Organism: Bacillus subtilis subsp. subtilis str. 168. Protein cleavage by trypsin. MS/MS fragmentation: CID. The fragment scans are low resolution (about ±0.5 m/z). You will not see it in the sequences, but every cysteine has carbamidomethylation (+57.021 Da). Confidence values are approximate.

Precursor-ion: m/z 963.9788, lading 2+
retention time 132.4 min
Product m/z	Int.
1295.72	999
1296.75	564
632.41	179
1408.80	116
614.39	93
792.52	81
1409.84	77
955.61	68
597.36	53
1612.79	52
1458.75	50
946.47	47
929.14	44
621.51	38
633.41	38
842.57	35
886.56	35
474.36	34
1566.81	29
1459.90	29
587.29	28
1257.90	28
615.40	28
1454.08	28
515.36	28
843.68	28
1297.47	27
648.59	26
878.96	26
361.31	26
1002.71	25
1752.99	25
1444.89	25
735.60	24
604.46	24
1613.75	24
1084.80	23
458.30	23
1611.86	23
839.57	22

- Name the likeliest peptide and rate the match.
  GVSFQIPNEYGNFLWR [near certain]

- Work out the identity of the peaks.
  y2 (361.31), y3 (474.36), b6-H2O (614.39), y4 (621.51), b6 (632.41), b6 M+1 (633.41), y10++ (648.59), y5 (735.60), y6 (792.52), y13++ (842.57), y10 (1295.72), y10 M+1 (1296.75), y11 (1408.80), y11 M+1 (1409.84), b14 (1566.81)

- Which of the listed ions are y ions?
  y2, y3, y4, y5, y6, y10, y11 and y13.

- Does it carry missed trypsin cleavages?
  No.